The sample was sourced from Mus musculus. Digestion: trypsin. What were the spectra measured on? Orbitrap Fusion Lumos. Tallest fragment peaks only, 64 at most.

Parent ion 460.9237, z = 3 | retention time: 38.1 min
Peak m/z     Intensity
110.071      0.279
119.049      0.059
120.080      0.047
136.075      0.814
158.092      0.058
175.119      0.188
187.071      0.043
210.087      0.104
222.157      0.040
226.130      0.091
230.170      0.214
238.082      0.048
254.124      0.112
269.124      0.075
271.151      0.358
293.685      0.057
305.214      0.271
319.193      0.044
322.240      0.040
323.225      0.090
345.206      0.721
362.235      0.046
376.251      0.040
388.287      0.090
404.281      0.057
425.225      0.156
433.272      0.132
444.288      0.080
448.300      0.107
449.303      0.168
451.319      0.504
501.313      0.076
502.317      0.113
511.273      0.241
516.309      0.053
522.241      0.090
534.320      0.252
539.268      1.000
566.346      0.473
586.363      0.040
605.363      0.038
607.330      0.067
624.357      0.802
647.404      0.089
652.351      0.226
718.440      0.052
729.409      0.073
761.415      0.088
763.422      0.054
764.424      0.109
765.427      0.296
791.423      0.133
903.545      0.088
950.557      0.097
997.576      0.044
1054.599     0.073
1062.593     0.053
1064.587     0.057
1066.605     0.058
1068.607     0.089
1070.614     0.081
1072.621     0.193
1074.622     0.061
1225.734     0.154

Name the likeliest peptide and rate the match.
RNPGNLYDK[TMTpro] (confidence 99%)

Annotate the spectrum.
451.319 [y1], 566.346 [y2], 729.409 [y3], 271.151 [b2], 425.225 [b4], 539.268 [b5], 652.351 [b6], 254.124 [b2-NH3], 522.241 [b5-NH3], 511.273 [a5], 624.357 [a6], 269.124 [int NPG], 136.075 [imm. Y], 305.214 [whole tag]

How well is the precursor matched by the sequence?
Computed m/z 460.9233, giving +0.8 ppm error.

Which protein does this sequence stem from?
Dolichyl-diphosphooligosaccharide--protein glycosyltransferase subunit STT3B (Stt3b, Q3TDQ1), residues 502 to 510.